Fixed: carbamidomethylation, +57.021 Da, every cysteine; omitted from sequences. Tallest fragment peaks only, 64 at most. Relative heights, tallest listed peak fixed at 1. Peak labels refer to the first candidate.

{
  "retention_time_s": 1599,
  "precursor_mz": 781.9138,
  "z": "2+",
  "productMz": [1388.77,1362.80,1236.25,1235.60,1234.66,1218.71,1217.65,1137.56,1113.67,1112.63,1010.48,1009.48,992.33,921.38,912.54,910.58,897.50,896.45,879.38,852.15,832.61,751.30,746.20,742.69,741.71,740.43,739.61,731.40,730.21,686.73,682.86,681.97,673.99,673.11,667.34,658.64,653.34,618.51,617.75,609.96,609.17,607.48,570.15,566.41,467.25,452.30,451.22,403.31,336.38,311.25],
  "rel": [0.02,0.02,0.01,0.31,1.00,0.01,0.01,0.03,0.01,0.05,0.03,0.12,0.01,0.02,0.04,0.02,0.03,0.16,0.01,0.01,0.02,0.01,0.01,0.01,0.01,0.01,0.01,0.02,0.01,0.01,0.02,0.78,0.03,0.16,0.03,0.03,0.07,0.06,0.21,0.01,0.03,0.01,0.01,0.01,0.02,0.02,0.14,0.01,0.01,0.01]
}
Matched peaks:
451.22 → y3 +YIR
653.34 → y5 +SD
896.45 → y7 +NE
1009.48 → y8 +I
1137.56 → y9 +Q
1234.66 → y10 +P
617.75 → y10²⁺
681.97 → y11²⁺ +K
667.34 → b6
1112.63 → b10
1388.77 → b12 +YI
673.11 → y11-H2O²⁺
452.30 → y3 iso1
897.50 → y7 iso1
1010.48 → y8 iso1
1113.67 → b10 iso1
1235.60 → y10 iso1
Assignment: TVKPQINESDYIR, almost certain
Mass error: +1.9 ppm
Intensity explained: 85%
Bonds covered: 8 of 12
Specificity: one end was not made by the enzyme
Residues whose order the peaks leave open: T1-V2, N7-E8, S9-D10, Y11-I12

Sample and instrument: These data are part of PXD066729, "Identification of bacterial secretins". The sample: organism: Myxococcus xanthus; strain: DK1622; material: cell envelope. Protease used: trypsin. Spectra were acquired by CID fragmentation; the instrument was LTQ Orbitrap Elite. Low-resolution MS/MS; allow 0.5 m/z on fragment masses.